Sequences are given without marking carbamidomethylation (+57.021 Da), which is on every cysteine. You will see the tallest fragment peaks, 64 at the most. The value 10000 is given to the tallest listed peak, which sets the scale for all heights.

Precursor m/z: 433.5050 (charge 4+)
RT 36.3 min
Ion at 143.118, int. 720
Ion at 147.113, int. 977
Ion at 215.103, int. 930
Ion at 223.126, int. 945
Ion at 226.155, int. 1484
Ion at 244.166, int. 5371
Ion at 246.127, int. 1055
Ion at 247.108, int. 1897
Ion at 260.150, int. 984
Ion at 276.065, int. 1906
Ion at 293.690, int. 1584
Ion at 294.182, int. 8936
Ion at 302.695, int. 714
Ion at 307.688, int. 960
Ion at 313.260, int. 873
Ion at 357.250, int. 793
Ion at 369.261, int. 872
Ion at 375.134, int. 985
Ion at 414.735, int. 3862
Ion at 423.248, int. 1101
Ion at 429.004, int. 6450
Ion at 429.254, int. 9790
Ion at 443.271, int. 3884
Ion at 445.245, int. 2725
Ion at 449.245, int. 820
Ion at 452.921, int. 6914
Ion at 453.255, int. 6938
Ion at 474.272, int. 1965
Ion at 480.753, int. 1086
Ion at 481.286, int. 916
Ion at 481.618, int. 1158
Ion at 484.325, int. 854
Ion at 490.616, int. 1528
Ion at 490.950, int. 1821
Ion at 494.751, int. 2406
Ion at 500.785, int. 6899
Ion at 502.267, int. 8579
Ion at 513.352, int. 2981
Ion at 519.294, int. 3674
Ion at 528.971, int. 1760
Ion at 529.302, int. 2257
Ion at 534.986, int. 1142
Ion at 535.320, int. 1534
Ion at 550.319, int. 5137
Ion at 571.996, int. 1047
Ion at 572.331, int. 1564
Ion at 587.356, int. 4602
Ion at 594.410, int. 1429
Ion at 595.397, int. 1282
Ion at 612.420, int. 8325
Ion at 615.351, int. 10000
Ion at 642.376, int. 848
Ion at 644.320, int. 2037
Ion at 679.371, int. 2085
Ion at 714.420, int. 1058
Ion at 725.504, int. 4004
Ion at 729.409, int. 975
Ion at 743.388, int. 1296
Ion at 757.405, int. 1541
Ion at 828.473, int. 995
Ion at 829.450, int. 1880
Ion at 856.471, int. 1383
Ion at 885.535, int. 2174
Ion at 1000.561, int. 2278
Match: QYK[Trimethyl]GIVDCIVRIPK [85%]
Elemental formula: C79H135N21O20S | Explained intensity: 66% | Cleavages seen: 11 of 13 | Source protein: ADP/ATP translocase 3 (SLC25A6, P12236) | Position in protein: 50-63 | Order not shown by the fragments: Y2-G4
Peak labels: 615.351 b5-NH3; 429.254 prec-NH3(4+); 502.267 b4-NH3; 612.420 y5; 500.785 y8(2+); 429.004 prec-H2O(4+); 244.166 y2; 550.319 y9(2+); 725.504 y6; 443.271 y7(2+); 414.735 b7-H2O(2+); 519.294 b4; 513.352 y4; 445.245 b3-NH3; 494.751 b8-H2O(2+); 1000.561 y8; 529.302 b13(3+) M+1; 885.535 y7; 679.371 b11-NH3(2+); 276.065 int DC; 829.450 b7-NH3; 528.971 b13(3+); 535.320 y13(3+) M+1; 226.155 y2-H2O; 595.397 y5-NH3; 534.986 y13(3+); 714.420 b6-NH3; 375.134 int VDC; 260.150 b4(2+); 147.113 y1; 307.688 b5-H2O(2+); 223.126 b3-NH3(2+); 215.103 int VD; 369.261 int IVR; 357.250 y3

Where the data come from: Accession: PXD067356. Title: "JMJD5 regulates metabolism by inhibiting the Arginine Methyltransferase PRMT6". The study's record names Homo sapiens and Mus musculus. Proteins were subjected to digestion with trypsin. How were the spectra acquired? On Orbitrap Fusion Lumos, using HCD.